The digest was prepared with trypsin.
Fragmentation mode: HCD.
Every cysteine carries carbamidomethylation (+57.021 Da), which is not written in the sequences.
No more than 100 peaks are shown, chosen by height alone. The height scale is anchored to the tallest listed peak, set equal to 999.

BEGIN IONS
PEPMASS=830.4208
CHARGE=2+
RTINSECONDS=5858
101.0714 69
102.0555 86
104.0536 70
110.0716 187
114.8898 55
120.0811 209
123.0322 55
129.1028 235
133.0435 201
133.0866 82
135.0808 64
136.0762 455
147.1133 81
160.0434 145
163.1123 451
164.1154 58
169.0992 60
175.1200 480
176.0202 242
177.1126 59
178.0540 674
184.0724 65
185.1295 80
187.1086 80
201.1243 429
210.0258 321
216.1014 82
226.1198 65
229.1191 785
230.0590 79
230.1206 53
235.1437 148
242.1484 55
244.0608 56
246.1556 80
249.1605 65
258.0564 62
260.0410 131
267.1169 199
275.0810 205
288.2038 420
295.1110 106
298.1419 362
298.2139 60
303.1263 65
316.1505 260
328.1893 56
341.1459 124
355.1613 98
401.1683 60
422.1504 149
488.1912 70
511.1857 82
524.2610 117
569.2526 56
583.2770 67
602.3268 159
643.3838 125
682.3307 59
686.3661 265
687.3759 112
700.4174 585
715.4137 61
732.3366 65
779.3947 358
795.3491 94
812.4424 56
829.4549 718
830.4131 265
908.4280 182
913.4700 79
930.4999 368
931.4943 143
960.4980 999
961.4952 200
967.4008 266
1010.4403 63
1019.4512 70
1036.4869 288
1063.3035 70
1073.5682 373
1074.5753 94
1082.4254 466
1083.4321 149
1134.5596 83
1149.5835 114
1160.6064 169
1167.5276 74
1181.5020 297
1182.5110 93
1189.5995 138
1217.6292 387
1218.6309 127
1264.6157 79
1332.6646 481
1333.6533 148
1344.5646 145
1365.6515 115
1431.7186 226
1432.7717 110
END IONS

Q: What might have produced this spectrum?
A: VEVDGSIMEGGGQILR
Probability: 0.99
Close rivals: n/a

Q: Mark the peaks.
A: 175.1200 (y1) | 288.2038 (y2) | 643.3838 (y6) | 700.4174 (y7) | 960.4980 (y9) | 1073.5682 (y10) | 1160.6064 (y11) | 1217.6292 (y12) | 1332.6646 (y13) | 1431.7186 (y14) | 229.1191 (b2) | 328.1893 (b3) | 812.4424 (y8-NH3) | 569.2526 (b6-H2O) | 682.3307 (b7-H2O) | 201.1243 (a2) | 401.1683 (int(EVDG)) | 101.0714 (immonium Q) | 102.0555 (immonium E) | 104.0536 (immonium M) | 230.1206 (b2 iso1) | 961.4952 (y9 iso1) | 1074.5753 (y10 iso1) | 1218.6309 (y12 iso1)
Further peaks fit a co-eluting peptide: MYTDIQEPMFSAAR/2 at m/z 830.38, with 246.1556 (y2) | 295.1110 (b2) | 511.1857 (b4) | 779.3947 (y7) | 908.4280 (y8) | 1036.4869 (y9) | 1365.6515 (y12)